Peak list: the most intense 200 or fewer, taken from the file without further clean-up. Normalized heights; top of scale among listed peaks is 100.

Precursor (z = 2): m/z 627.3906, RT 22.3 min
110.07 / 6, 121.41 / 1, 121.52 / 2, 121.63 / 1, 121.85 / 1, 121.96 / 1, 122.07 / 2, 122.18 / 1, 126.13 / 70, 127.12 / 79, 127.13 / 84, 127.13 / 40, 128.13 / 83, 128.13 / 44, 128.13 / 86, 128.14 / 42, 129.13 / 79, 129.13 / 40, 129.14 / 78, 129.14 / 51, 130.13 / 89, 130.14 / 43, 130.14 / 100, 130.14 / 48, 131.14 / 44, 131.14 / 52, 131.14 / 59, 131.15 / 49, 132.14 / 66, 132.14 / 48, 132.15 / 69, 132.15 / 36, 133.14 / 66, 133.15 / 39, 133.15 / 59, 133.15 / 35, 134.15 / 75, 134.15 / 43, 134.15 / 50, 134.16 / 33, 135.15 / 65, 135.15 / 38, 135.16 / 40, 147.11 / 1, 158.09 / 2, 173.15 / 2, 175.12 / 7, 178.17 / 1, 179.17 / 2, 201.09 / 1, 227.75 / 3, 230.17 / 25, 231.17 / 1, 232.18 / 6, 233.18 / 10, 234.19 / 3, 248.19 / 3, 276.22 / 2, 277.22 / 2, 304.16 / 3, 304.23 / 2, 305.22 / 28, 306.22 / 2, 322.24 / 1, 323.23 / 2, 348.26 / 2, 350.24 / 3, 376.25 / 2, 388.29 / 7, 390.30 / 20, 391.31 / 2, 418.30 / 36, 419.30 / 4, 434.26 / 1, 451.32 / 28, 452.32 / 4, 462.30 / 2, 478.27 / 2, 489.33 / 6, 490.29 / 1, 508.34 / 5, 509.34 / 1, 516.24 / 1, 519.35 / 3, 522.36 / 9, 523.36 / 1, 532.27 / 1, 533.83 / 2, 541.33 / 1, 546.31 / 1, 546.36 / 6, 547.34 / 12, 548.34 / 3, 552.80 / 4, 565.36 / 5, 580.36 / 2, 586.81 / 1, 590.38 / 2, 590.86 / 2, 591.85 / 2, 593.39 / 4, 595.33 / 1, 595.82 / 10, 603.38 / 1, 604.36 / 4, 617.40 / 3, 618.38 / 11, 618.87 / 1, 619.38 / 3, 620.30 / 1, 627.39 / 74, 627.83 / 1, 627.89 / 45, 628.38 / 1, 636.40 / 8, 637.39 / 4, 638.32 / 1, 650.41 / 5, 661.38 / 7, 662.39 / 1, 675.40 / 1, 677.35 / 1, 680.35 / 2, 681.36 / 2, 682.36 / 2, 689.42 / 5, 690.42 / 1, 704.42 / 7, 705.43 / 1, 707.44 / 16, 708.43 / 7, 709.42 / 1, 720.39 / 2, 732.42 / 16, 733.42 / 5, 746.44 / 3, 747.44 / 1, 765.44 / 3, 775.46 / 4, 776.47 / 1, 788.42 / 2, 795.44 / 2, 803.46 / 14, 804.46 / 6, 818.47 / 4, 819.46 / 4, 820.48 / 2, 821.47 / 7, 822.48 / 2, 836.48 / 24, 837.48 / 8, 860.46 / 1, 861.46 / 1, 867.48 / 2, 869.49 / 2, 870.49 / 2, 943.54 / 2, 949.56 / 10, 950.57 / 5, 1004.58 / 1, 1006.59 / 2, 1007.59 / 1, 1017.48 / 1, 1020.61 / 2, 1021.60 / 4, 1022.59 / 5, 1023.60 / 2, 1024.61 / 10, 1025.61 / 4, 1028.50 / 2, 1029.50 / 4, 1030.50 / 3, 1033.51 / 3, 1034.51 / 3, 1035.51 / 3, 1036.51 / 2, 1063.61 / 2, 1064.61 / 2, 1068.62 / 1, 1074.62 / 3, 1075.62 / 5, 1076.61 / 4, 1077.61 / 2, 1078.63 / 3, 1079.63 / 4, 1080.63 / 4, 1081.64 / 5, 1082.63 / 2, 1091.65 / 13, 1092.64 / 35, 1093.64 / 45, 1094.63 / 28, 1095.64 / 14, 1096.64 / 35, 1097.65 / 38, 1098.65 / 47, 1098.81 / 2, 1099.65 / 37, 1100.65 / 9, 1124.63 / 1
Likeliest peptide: [+304.2071]-LEGGAAK[+304.2071], probability 98%
Modifications: a TMTpro tag on the N-terminus and a TMTpro tag on K7
Molecular formula: C43[13C]14H98N10[15N]4O16
Share of listed intensity explained: 79%
Cleavages seen: 6 of 6
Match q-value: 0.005
Protein match: Band 4.1-like protein 2 (EPB41L2, O43491)
Order not fixed by the main ion series: none
Assigned peaks: 130.14 reporter, 130.13 reporter, 128.13 reporter, 127.13 reporter, 128.13 reporter, 127.12 reporter, 129.13 reporter, 129.14 reporter, 134.15 reporter, 627.39 prec++, 126.13 reporter, 132.15 reporter, 132.14 reporter, 133.14 reporter, 135.15 reporter, 131.14 reporter, 133.15 reporter, 131.14 reporter, 129.14 reporter, 134.15 reporter, 131.15 reporter, 132.14 reporter, 130.14 reporter, 627.89 prec++ M+1, 128.13 reporter, 131.14 reporter, 134.15 reporter, 130.14 reporter, 128.14 reporter, 127.13 reporter, 129.13 reporter, 135.16 reporter, 133.15 reporter, 135.15 reporter, 132.15 reporter, 418.30 b1, 133.15 reporter, 134.16 reporter, 451.32 y1, 305.22 intact tag, 836.48 y6, 390.30 a1, 707.44 y5, 732.42 b5, 803.46 b6, 547.34 b2, 618.38 prec-H2O++, 522.36 y2, 837.48 y6 M+1, 661.38 b4, 708.43 y5 M+1, 704.42 a5, 804.46 b6 M+1, 650.41 y4, 733.42 b5 M+1, 604.36 b3, 593.39 y3, 419.30 b1 M+1, 819.46 y6-NH3, 775.46 a6, 818.47 y6-H2O, 452.32 y1 M+1, 548.34 b2 M+1, 519.35 a2, 306.22 intact tag M+1, 391.31 a1 M+1, 523.36 y2 M+1, 662.39 b4 M+1, 705.43 a5 M+1, 776.47 a6 M+1

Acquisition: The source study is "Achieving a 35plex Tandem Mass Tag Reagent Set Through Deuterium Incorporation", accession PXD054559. organism=Homo sapiens. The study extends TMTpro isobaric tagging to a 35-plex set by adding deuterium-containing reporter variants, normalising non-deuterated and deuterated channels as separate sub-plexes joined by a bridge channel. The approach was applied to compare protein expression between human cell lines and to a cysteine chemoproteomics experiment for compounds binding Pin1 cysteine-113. Sample conditions: material: cells. Cleaved with trypsin. Fragmented using HCD.